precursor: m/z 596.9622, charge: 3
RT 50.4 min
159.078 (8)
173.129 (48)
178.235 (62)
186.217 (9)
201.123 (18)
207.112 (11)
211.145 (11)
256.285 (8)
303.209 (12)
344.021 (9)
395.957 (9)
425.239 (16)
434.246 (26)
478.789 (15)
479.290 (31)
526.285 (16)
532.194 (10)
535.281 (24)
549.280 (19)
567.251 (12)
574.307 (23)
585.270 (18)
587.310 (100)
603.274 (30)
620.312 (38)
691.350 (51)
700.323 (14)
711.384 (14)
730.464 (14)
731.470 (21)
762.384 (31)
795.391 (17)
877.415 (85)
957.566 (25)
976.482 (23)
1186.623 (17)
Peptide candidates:
1. SLEDSAPLVDAAADMGVK [0.99]
PTMs: none
Elemental formula: C75H125N19O29S
Calculated mass: 1787.8611 Da
Error: +2.0 ppm
Matched intensity: 50%
Bond coverage: 11 of 17
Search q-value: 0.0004
Fragment annotation: {"159.078": "internal SA", "173.129": "a2", "201.123": "b2", "211.145": "internal PL", "303.209": "y3", "434.246": "y4", "549.280": "y5", "603.274": "b6", "620.312": "y6", "691.350": "y7", "700.323": "b7", "762.384": "y8", "795.391": "b8-H2O", "877.415": "y9", "976.482": "y10", "1186.623": "y12"}

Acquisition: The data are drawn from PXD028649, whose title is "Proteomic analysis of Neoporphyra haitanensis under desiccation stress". Taxon: Pyropia haitanensis. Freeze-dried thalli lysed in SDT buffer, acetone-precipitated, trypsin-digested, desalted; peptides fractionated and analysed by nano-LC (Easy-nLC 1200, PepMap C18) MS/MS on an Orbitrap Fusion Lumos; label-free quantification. Conditions of this sample: material: thalli; treatment: hydrated (control). Proteins were subjected to digestion with trypsin. Peptides were fragmented with HCD and the spectra were recorded on Orbitrap Fusion Lumos.